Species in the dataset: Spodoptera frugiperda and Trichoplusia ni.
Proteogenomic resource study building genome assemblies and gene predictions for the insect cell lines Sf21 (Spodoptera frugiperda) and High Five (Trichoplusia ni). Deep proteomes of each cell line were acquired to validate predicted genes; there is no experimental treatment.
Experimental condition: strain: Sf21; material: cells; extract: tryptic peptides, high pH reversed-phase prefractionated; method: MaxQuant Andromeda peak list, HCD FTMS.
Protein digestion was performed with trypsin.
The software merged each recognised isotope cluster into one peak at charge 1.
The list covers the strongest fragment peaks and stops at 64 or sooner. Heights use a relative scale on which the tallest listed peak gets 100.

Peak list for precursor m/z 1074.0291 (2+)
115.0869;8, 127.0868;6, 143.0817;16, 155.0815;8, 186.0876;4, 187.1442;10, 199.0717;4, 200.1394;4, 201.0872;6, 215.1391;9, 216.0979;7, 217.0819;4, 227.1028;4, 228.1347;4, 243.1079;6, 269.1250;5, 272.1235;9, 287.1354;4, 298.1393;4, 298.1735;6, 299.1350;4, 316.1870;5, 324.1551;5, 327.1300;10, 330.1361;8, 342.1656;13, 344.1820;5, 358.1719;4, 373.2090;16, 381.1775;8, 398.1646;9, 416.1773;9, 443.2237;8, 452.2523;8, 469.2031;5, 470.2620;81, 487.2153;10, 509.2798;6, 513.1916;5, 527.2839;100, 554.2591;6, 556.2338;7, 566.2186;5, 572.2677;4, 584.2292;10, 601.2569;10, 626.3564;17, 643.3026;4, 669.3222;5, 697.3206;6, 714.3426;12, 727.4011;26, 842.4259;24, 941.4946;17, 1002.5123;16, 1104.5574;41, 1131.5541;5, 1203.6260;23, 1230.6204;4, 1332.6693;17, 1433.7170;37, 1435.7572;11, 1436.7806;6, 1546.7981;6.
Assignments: y3 (373.21), y4 (470.26), y5 (527.28), y6 (626.36), y7 (727.40), y8 (842.43), y9 (941.49), y10 (1104.56), y11 (1203.63), y12 (1332.67), y13 (1433.72), y14 (1546.80), b2 (143.08), b3 (272.12), b5 (416.18), b6 (487.22), b7 (601.26), b8 (714.34), y4-18 (452.25), b5-18 (398.16), b6-18 (469.20), b7-17 (584.23), b8-17 (697.32), a2 (115.09), internal GP-28 (127.09), internal GP (155.08), internal AN (186.09), internal IT-28 (187.14), internal ES-18 (199.07), internal NI-28 (200.14), internal AE (201.09), internal IT (215.14), internal SGA (216.10), internal ES (217.08), internal PE (227.10), internal NI (228.13), internal GAN (243.11), internal PPE (324.16), internal ITE (344.18), internal GPPE (381.18)
Top hit: AAESGANITEVYVDTVGPPEK - very strong, 99%
Modifications: none; Calculated mass: 2146.0430 Da; Error: +0.3 ppm; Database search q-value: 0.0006; Precursor neutral mass: 2146.044 Da